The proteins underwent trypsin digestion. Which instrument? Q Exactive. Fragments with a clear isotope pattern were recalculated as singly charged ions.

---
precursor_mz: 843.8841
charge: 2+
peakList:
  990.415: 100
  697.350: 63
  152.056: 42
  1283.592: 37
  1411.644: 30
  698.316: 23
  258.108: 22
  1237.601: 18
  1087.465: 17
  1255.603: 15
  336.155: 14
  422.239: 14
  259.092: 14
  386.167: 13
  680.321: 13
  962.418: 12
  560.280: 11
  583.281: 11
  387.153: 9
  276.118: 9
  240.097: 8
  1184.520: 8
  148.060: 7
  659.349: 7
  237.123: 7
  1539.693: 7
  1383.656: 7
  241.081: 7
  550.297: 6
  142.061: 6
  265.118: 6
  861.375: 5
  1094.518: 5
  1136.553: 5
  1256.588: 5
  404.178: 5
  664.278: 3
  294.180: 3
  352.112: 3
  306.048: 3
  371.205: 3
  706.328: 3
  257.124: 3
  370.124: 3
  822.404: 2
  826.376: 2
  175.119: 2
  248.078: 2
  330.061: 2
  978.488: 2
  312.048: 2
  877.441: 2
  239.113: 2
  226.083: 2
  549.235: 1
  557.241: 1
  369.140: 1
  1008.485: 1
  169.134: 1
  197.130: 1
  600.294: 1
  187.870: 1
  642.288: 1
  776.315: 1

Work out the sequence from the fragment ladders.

Precursor m/z = 843.8841, charge = 2+, neutral mass = 1685.754 Da.

y series (read from the C-terminus; start 19.018, water plus a proton):
y1 148.060: +129.042 = E
y2 276.118: +128.058 = Q
y3 404.178: +128.060 = Q
y5 600.294: +196.116 = possibly P + V (order not shown)
y6 697.350: +97.056 = P
Mass difference, last y ion to MH+: 989.41 = an unresolved gap

The b ions, taken from the N-terminus, build up from a proton (1.007):
b? 371.205: +370.198 = an unresolved gap
b? 583.281: +212.076 = possibly D + P (order not shown)
b? 698.316: +115.035 = D
b? 861.375: +163.059 = Y
b? 990.415: +129.040 = E
b? 1087.465: +97.050 = P
b? 1184.520: +97.055 = P
b? 1283.592: +99.072 = V
b? 1411.644: +128.052 = Q
b? 1539.693: +128.049 = Q
Remaining mass between the last b ion and MH+ - H2O: 129.06 = E

These singly charged ions give only part of the sequence: [370.198 Da][212.076 Da]DYEPPVQQE.

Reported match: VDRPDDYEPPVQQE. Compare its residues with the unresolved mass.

370.198 = VDR (calculated 370.196)
212.076 = PD (calculated 212.080)
The peptide's calculated mass is 1685.753 Da.

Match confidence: 0.99
Peak annotations: y1 = 148.06 | PV-CO internal = 169.13 | PV internal = 197.13 | QQ internal = 257.12 | y2-H2O = 258.11 | y2-NH3 = 259.09 | y2 = 276.12 | PPV internal = 294.18 | b3 = 371.21 | y3-H2O = 386.17 | y3-NH3 = 387.15 | y3 = 404.18 | PPVQ internal = 422.24 | PPVQQ internal = 550.30 | b5 = 583.28 | y5 = 600.29 | b11²⁺ = 642.29 | y6-NH3 = 680.32 | y6 = 697.35 | b6 = 698.32 | b12²⁺ = 706.33 | b7 = 861.38 | a8 = 962.42 | b8 = 990.42 | b9 = 1087.47 | b10 = 1184.52 | b11 = 1283.59 | a12 = 1383.66 | b12 = 1411.64 | b13 = 1539.69